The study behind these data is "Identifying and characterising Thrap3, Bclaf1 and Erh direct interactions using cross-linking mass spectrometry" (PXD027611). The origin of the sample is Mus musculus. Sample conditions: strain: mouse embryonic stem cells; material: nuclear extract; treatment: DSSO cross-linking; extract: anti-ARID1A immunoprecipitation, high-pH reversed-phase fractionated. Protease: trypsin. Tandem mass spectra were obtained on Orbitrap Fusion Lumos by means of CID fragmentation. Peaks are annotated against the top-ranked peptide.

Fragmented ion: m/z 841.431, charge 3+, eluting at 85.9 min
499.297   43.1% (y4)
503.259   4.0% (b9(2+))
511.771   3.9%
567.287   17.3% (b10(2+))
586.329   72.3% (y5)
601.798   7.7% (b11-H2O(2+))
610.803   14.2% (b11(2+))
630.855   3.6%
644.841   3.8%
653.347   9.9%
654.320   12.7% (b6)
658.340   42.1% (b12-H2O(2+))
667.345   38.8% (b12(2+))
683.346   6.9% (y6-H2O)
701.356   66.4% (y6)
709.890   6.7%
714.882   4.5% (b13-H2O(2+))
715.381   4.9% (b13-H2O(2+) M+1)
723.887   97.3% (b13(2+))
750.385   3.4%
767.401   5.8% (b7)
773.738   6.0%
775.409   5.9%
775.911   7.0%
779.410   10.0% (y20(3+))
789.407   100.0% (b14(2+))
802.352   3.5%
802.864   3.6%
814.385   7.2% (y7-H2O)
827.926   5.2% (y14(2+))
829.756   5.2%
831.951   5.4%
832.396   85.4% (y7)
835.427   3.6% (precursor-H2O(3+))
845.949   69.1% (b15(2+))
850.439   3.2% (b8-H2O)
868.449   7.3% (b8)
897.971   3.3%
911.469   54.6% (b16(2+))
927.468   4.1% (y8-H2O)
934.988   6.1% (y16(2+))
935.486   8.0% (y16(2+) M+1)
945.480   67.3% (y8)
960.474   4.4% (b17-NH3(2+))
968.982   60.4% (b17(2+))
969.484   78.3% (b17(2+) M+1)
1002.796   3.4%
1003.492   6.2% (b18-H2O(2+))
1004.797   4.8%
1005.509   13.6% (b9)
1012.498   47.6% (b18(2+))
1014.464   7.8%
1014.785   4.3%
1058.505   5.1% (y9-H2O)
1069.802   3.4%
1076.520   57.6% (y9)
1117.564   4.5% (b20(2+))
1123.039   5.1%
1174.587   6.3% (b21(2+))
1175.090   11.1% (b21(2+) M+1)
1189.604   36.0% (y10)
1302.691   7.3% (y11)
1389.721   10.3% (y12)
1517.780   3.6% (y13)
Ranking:
  GEVRPDITHQSLLMLMDSPLNR: 99%
Modifications: none
Formula: C107H180N32O34S2
Monoisotopic mass: 2521.2781 Da
Bond coverage: 16 of 21
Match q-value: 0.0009
Protein: Ribosomal RNA small subunit methyltransferase NEP1 (Emg1, O35130)
Taxon: Mus musculus
Measured neutral mass: 2521.271 Da
Cleavage: one end was not made by the enzyme